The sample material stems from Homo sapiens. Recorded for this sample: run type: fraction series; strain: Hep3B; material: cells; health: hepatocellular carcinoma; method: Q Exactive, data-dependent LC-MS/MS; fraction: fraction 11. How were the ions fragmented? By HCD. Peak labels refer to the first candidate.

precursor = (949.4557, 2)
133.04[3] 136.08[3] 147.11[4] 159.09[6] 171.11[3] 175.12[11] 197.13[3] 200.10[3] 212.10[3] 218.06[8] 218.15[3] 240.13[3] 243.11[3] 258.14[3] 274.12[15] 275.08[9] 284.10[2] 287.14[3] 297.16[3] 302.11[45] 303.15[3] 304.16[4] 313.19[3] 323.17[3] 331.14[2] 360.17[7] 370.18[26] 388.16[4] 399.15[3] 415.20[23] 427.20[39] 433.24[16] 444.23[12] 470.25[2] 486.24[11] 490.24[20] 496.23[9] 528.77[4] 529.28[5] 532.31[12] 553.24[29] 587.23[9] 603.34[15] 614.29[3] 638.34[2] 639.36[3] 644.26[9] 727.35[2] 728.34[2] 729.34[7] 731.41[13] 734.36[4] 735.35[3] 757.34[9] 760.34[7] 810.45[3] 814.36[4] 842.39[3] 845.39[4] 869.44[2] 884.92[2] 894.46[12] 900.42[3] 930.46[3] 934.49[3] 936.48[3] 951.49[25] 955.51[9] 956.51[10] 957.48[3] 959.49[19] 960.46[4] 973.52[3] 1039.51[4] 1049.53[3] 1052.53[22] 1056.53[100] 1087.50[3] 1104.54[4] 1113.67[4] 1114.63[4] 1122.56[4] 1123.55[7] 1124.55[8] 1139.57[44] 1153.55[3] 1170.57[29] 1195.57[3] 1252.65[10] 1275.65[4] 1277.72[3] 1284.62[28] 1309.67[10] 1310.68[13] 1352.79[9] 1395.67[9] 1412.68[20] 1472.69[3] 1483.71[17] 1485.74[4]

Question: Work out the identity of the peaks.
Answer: 159.09: imm(W), 175.12: y1, 200.10: internal-AQ, 212.10: internal-NP, 243.11: internal-QN, 274.12: a2, 284.10: b2-H2O, 287.14: y2-NH3, 302.11: b2, 304.16: y2, 313.19: internal-LAQ, 323.17: internal-PPQ, 415.20: b3, 486.24: b4, 490.24: y3, 528.77: y8++, 603.34: y4, 614.29: b5, 728.34: b6, 734.36: y5, 842.39: b7, 845.39: y6-NH3, 959.49: y7, 1039.51: y8-NH3, 1056.53: y8, 1153.55: y9-NH3, 1170.57: y9, 1284.62: y10, 1395.67: y11-NH3, 1412.68: y11, 1483.71: y12

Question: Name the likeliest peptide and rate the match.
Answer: {"DWLAQNNPPQMLWER": 0.99}

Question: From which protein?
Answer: Centrosomal protein of 170 kDa (CEP170, Q5SW79), residues 335 to 349.

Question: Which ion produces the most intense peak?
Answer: The m/z 1056.53 peak is y8, meaning the last 8 residues (PPQMLWER), charge 1+.